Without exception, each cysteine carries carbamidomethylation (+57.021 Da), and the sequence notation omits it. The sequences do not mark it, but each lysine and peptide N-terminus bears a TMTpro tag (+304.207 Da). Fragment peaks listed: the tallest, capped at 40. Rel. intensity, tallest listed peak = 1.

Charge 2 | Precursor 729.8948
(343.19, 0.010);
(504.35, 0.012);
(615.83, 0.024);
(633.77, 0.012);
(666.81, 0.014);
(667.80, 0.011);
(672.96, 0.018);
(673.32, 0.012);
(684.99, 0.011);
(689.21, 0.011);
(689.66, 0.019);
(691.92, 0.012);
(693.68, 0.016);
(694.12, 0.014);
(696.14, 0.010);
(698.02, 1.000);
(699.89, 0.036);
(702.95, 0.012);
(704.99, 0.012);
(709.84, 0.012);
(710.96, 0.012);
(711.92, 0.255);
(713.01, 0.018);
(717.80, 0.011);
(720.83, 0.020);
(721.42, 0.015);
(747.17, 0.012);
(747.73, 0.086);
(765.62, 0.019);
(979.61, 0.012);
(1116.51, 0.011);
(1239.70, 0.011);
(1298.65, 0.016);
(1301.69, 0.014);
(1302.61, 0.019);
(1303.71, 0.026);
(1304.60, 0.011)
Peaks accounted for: nothing assigned
ID: GGGSAM(+15.99)VVHPAR 60%; or none of these 40%

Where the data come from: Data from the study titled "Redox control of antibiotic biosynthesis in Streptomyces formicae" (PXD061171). The sample derives from Streptomyces formicae. Sample details: material: whole-cell biomass; medium: SFM agar; time: 5 days growth. The digestion used trypsin. The measurements used Orbitrap Eclipse as the mass spectrometer and CID for fragmentation. Fragment m/z values are accurate only to about 0.5.